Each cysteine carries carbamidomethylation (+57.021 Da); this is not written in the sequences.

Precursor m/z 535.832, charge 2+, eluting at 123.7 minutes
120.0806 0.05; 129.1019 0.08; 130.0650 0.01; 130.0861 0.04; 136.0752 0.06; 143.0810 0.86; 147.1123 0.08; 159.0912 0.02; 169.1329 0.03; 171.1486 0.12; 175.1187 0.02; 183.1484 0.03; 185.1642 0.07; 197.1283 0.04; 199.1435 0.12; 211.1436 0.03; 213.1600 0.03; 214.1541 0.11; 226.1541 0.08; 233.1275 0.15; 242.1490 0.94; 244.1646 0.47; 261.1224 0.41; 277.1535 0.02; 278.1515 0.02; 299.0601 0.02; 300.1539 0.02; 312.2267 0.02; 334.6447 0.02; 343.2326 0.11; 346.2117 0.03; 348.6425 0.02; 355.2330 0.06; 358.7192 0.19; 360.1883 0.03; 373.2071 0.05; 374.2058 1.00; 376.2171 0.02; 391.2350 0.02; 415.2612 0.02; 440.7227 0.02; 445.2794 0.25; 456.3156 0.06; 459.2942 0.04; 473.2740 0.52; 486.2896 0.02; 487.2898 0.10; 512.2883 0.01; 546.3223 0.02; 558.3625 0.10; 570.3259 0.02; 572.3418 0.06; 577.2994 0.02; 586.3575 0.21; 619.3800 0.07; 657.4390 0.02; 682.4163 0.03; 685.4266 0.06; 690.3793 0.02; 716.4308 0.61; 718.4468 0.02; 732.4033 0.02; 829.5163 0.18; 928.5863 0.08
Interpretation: (carb)-VVLPYLVPK (0.99)
Calculated monoisotopic mass: 1069.6536 Da | Explained intensity: 81% | Cleavages seen: 8 of 8 | Protein match: Stalled ribosome sensor GCN1 (GCN1, Q92616) | Position in protein: 2075-2083 | Organism: Homo sapiens | Measured neutral mass: 1069.649 Da | Residues the ladder does not order: none
Annotated peaks:
129.1019 y1-18
130.0861 y1-17
136.0752 Imm-Y
143.0810 b1
147.1123 y1
169.1329 internal VP-28
183.1484 internal LP-28
185.1642 internal VL-28
197.1283 internal VP
211.1436 internal LP
213.1600 internal VL
214.1541 a2
226.1541 y2-18
233.1275 internal PY-28
242.1490 b2
244.1646 y2
261.1224 internal PY
277.1535 internal YL
343.2326 y3
355.2330 b3
358.7192 y6^2
374.2058 internal LPY
415.2612 y7^2
456.3156 y4
473.2740 internal VLPY
487.2898 internal LPYL
570.3259 internal PYLVP
619.3800 y5
716.4308 y6
829.5163 y7
928.5863 y8

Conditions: Species: Homo sapiens. Sample details: run type: fraction series; strain: HEK293; material: cells; dose: 1 mg peptide; fraction: 04. The peptides result from digestion with trypsin. The technique used to fragment the peptides was HCD.